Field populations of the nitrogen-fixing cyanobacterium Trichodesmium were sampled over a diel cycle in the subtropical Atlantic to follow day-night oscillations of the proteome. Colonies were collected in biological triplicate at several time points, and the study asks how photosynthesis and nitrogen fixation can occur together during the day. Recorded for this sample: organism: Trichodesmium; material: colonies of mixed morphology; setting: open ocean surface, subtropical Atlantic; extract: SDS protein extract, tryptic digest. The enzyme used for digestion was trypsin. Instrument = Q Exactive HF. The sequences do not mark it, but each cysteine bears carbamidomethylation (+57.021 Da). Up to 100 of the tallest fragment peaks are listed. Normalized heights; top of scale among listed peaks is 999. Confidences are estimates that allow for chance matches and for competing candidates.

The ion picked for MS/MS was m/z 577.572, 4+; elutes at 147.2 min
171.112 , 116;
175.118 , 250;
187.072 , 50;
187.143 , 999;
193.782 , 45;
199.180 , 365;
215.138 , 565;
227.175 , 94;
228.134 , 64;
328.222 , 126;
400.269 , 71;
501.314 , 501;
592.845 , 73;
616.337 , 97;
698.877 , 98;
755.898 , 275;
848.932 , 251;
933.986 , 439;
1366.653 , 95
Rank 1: TLLIGLGENPDREGLLDTPKR
P(correct): 99%
Close rivals: n/a
Calculated mass: 2306.2594 Da
Matched intensity: 97%
Order not fixed by the main ion series: T1-L2, G5-L6, G7-E8, P10-D11, R12-L16, P19-K20
Matched peaks:
m/z 171.112: int. IG
m/z 175.118: y1
m/z 187.072: int. GE
m/z 187.143: a2
m/z 199.180: int. LL-CO
m/z 215.138: b2
m/z 227.175: int. LL
m/z 228.134: int. GLG
m/z 328.222: b3
m/z 400.269: y3
m/z 501.314: y4
m/z 592.845: y10²⁺
m/z 616.337: y5
m/z 698.877: y12²⁺
m/z 755.898: y13²⁺
m/z 848.932: y15²⁺
m/z 933.986: y17²⁺